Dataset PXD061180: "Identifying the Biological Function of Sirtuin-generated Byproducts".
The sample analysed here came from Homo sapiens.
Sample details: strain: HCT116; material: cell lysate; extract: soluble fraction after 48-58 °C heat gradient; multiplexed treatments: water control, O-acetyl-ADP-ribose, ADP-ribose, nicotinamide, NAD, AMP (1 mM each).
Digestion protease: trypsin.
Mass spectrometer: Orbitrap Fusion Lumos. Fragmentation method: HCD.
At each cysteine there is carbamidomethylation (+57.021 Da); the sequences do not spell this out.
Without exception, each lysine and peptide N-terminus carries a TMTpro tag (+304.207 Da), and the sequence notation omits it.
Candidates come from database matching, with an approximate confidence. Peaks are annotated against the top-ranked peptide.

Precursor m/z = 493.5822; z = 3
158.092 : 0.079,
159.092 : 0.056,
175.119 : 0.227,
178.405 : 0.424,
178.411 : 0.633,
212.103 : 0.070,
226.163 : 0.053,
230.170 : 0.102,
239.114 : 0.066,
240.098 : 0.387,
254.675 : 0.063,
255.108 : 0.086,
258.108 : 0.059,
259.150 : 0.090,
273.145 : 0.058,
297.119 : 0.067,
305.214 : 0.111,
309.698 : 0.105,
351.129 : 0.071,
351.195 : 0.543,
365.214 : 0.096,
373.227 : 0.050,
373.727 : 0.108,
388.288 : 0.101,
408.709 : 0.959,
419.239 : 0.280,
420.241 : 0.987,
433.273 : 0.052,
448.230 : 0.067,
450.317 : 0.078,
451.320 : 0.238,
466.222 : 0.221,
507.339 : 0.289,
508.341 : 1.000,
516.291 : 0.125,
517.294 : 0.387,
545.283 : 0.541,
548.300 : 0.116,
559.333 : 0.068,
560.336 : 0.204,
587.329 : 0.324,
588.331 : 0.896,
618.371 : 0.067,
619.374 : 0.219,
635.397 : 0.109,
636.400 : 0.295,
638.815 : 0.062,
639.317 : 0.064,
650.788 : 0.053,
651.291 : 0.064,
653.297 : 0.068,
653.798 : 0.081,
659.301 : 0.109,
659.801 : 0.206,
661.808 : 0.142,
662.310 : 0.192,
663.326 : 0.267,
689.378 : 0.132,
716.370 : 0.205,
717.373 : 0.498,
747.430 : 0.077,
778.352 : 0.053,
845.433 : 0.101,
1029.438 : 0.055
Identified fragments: 175.119 y_1 | 448.230 y_3 | 545.283 y_4 | 273.145 y_4++ | 351.195 y_5++ | 408.709 y_6++ | 466.222 y_7++ | 433.273 b_2 | 548.300 b_3 | 663.326 b_4 | 778.352 b_5 | 158.092 y_1-NH3 | 1029.438 y_8-NH3 | 159.092 Imm-W | 305.214 tag ion
Sequences that fit:
1. GADDDRPSWR, probability 0.99
PTMs: only the fixed ones; Formula: C56[13C]7H96N18[15N]2O21; Precursor mass error: +0.9 ppm; Share of listed intensity explained: 25%; Bond coverage: 7 of 9; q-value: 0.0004; Protein match: Eukaryotic translation initiation factor 3 subunit A (EIF3A, Q14152); Protein positions: 981-990; Species: Homo sapiens; Measured neutral mass: 1477.725 Da; Order not shown by the fragments: G1-A2, S8-W9
Apparently also in the isolation window: DPAEQQGK/3 at m/z 494.28, with 451.320 y_1 | 508.341 y_2 | 517.294 b_2 | 588.331 b_3 | 636.400 y_3 | 717.373 b_4 | 845.433 b_5